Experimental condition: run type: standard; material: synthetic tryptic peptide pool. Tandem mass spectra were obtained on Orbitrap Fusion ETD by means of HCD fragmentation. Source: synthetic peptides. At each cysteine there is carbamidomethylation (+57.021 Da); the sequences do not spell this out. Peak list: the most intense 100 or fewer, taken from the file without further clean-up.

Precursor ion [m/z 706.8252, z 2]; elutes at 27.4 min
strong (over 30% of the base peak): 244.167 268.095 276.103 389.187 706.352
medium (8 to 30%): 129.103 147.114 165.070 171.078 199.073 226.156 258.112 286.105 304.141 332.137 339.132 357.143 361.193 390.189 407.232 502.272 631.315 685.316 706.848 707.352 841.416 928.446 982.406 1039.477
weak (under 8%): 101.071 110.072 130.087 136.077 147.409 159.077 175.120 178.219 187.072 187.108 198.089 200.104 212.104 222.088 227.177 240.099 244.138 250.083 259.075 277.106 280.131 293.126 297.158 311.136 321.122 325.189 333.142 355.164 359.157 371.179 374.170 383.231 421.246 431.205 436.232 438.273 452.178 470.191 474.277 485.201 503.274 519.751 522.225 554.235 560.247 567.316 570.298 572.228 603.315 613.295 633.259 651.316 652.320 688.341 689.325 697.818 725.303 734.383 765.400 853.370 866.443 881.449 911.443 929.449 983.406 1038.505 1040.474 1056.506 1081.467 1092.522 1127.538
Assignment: [+26.0157]-DGSAQSGVDYYPK, 0.85
Precursor error: +7.3 ppm
Bonds covered: 10 of 12
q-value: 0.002
Measured neutral mass: 1411.636 Da
Marked peaks: {"101.07": "Q immonium", "129.10": "y1-H2O", "130.09": "y1-NH3", "136.08": "Y immonium", "147.11": "y1", "171.08": "a2", "199.07": "b2", "226.16": "y2-H2O", "244.17": "y2", "258.11": "a3", "268.10": "b3-H2O", "286.11": "b3", "339.13": "b4-H2O", "357.14": "b4", "359.16": "int(SGVD)", "374.17": "int(SAQS)", "407.23": "y3", "485.20": "b5", "519.75": "y9-H2O(2+)", "570.30": "y4", "572.23": "b6", "685.32": "y5", "697.82": "p-H2O(2+)", "841.42": "y7", "928.45": "y8", "929.45": "y8 13C", "1038.51": "y9-H2O", "1039.48": "y9-NH3", "1040.47": "y9-NH3 13C", "1056.51": "y9", "1127.54": "y10"}